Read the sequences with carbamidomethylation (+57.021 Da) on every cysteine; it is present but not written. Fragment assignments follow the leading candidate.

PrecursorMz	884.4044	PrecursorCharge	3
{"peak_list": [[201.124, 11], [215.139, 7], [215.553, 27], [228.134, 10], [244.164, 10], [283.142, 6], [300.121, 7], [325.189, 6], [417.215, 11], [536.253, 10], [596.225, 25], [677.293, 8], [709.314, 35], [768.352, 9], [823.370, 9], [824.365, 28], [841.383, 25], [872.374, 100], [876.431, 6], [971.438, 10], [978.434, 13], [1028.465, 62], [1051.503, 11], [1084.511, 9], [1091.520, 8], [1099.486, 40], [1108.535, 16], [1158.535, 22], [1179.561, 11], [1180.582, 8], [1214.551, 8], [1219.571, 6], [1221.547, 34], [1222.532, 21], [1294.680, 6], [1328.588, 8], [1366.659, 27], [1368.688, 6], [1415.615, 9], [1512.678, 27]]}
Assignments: 228.134 = AGV internal; 536.253 = VYIC internal; 596.225 = y4; 677.293 = b6-NH3; 709.314 = y5; 768.352 = b14-NH3++; 823.370 = b7-H2O; 824.365 = b7-NH3; 841.383 = b7; 872.374 = y6; 971.438 = y7; 978.434 = b9-NH3; 1028.465 = y8; 1091.520 = b10-NH3; 1099.486 = y9; 1108.535 = b10; 1214.551 = y10; 1219.571 = b11-NH3; 1328.588 = y11; 1415.615 = y12
Top candidate: QGEELHFPGIQSNDAGVYICTCR, probability 0.99
Molecular formula: C112H171N33O38S2; Calculated mass: 2650.1904 Da; Precursor error: +0.4 ppm; Explained intensity: 62%; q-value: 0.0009; Taxon: Danio rerio; Precursor neutral mass: 2650.191 Da

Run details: Origin (species): Danio rerio. Experimental condition: material: regenerating mandible tissue. Cleaved with trypsin. Instrument = Q Exactive HF. These are deconvoluted peaks, so an ion of higher charge, the precursor included, can appear at its 1+ m/z.